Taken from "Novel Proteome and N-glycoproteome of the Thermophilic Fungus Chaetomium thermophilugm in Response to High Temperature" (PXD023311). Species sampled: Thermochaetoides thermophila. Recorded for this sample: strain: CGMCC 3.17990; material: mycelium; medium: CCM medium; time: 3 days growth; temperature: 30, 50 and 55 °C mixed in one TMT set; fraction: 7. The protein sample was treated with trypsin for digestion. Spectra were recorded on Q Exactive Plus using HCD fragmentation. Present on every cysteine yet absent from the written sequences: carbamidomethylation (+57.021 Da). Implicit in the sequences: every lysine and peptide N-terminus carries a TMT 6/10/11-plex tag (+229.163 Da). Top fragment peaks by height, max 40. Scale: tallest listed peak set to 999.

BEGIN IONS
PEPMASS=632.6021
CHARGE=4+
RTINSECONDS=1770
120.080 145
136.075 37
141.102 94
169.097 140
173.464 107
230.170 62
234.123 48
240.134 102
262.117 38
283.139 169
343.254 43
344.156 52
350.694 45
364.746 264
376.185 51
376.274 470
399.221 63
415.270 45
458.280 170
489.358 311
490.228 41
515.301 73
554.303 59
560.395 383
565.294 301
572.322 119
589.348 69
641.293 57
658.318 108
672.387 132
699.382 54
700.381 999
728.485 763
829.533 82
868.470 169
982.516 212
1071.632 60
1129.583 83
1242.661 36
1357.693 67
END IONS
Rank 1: LN[+0.9840]GGQPANFLDVGGGATPAAIK
Estimated probability: 0.99
Other candidates: nothing close
Mods: deamidation on N2; Precursor error: -2.2 ppm; Explained intensity: 87%; Bond coverage: 16 of 21; Source protein: Succinate--CoA ligase [ADP-forming] subunit beta, mitochondrial (CTHT_0005390, G0RY46); Protein positions: 764-785; Measured neutral mass: 2526.379 Da
Annotation: 120.080 is imm. F; 141.102 is internal PA-CO; 169.097 is internal PA; 230.170 is tag ion; 234.123 is internal NF-CO; 240.134 is internal PAA; 262.117 is internal NF; 283.139 is internal GQP; 343.254 is b1; 364.746 is y5(2+); 376.185 is internal FLD; 376.274 is y1; 415.270 is y6(2+); 458.280 is b2; 489.358 is y2; 490.228 is internal NFLD; 515.301 is b3; 560.395 is y3; 572.322 is b4; 658.318 is internal PANFLD; 672.387 is a5; 700.381 is b5; 728.485 is y5; 829.533 is y6; 868.470 is b7; 982.516 is b8; 1071.632 is y10; 1129.583 is b9; 1242.661 is b10; 1357.693 is b11